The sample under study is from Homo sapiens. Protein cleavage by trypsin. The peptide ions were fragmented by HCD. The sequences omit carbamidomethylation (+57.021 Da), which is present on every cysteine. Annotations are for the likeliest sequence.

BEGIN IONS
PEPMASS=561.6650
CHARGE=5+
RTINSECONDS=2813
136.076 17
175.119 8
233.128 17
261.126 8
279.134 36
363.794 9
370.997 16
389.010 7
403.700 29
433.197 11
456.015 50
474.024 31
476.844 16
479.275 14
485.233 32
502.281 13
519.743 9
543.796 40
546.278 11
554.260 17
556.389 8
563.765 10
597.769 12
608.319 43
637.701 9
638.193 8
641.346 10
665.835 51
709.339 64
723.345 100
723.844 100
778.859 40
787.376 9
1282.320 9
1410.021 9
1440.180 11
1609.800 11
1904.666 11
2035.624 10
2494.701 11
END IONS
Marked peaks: y_1 +R 175.119 | y_4 +PVM 502.281 | y_7²⁺ +WLR 479.275 | y_8²⁺ +E 543.796 | y_9²⁺ +E 608.319 | y_10²⁺ +D 665.835 | y_11²⁺ +D 723.345 | y_12²⁺ +Q 787.376 | y_13³⁺ +S 554.260 | b_4 433.197 | b_5 +I 546.278 | b_6 +Y 709.339 | b_7²⁺ +P 403.700 | b_8²⁺ +Y 485.233 | y_12-NH3²⁺ 778.859 | b_9-H2O²⁺ 519.743 | Y immonium 136.076 | y_11²⁺ isotope 723.844
Suggested sequence: ASHHIYPYSSSQDDEEWLRPVMR selected as M+1 (prob. 90%)
Formula: C123H179N35O39S
Share of listed intensity explained: 66%
Bonds covered: 14 of 22
Source protein: SWI/SNF complex subunit SMARCC1 (SMARCC1, Q92922)
Protein's organism: Homo sapiens
Neutral mass: 2803.289 Da (M+1 peak)
Residues whose order the peaks leave open: A1-H4, W17-R19, P20-M22